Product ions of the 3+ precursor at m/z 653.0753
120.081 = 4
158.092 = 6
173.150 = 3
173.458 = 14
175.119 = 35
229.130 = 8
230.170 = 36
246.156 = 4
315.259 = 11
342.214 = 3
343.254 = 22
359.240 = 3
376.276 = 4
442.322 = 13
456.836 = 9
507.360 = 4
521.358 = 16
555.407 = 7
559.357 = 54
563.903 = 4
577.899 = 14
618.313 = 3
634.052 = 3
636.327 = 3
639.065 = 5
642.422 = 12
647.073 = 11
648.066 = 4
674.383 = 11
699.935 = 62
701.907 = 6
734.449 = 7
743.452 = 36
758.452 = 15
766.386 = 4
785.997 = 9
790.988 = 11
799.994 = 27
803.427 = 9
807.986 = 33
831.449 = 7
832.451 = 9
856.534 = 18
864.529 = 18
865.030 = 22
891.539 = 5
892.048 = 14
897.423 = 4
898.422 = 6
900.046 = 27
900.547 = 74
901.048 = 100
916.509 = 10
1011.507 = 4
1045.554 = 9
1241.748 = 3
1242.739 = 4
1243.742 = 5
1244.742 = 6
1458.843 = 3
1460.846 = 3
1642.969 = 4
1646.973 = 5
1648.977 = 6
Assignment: [TMT6plex]-IVLK[TMT6plex]ELEDSLLAR, secure, 99%
Modified residues: a TMT 6/10/11-plex tag on the N-terminus and a TMT 6/10/11-plex tag on K4 | Formula: C83[13C]8H159N19[15N]2O25 | Precursor mass error: +0.8 ppm | Explained intensity: 59% | Backbone bonds with an ion: 12 of 12 | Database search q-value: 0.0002 | Protein match: Dynein axonemal heavy chain 17 (DNAH17, Q9UFH2) | Protein positions: 3590-3602 | Protein's organism: Homo sapiens | Measured neutral mass: 1956.204 Da | Residues the ladder does not order: none
Fragment ions: y1 (175.119); y2 (246.156); y3 (359.240); y5 (559.357); y6 (674.383); y7 (803.427); y8 (916.509); y9 (1045.554); y10^2 (701.907); y11^2 (758.452); y12^2 (807.986); b1 (343.254); b2 (442.322); b3 (555.407); b4^2 (456.836); b5^2 (521.358); b6^2 (577.899); b7^2 (642.422); b8^2 (699.935); b9^2 (743.452); b10^2 (799.994); b11^2 (856.534); b12^2 (892.048); y1-NH3 (158.092); y2-NH3 (229.130); y3-NH3 (342.214); b9-H2O^2 (734.449); b10-H2O^2 (790.988); a1 (315.259); precursor-H2O^3 (647.073); tag ion (230.170)

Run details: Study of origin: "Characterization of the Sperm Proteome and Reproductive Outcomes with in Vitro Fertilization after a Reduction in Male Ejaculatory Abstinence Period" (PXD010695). The sample material stems from Homo sapiens. Sample conditions: material: sperm from semen; clinical group: normal. The peptides result from digestion with trypsin. Instrument: Orbitrap Fusion; fragmentation: HCD.